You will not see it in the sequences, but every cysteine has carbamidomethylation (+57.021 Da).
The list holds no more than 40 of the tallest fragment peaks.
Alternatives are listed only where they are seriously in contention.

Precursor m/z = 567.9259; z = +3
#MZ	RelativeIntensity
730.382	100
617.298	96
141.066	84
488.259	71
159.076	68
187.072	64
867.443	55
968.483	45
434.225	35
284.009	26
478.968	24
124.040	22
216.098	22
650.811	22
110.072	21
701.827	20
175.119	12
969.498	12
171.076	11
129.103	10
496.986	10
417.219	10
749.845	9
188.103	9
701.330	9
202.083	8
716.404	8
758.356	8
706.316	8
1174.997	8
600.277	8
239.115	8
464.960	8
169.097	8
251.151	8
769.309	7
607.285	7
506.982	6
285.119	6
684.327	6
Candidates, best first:
* GENTSNMTHLEAQNR 0.99
Elemental formula: C66H108N24O27S
Monoisotopic mass: 1700.7536 Da
Precursor mass error: +1.3 ppm
Intensity explained: 71%
Cleavages seen: 11 of 14
Measured neutral mass: 1700.756 Da
Stretches of unproven order: G1-E2, N6-M7, Q13-N14
Fragment annotation: imm. H = 110.072 | a2 = 159.076 | y1 = 175.119 | b2 = 187.072 | internal NT-CO = 188.103 | internal SN = 202.083 | internal NT = 216.098 | internal TH = 239.115 | internal HL = 251.151 | y3 = 417.219 | y7++ = 434.225 | y4 = 488.259 | y5-NH3 = 600.277 | y10++ = 607.285 | y5 = 617.298 | y11++ = 650.811 | y12++ = 701.330 | y6 = 730.382 | y13-NH3++ = 749.845 | y13++ = 758.356 | y7 = 867.443 | y8 = 968.483

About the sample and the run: Organism(s): Homo sapiens. The fragmentation method was HCD.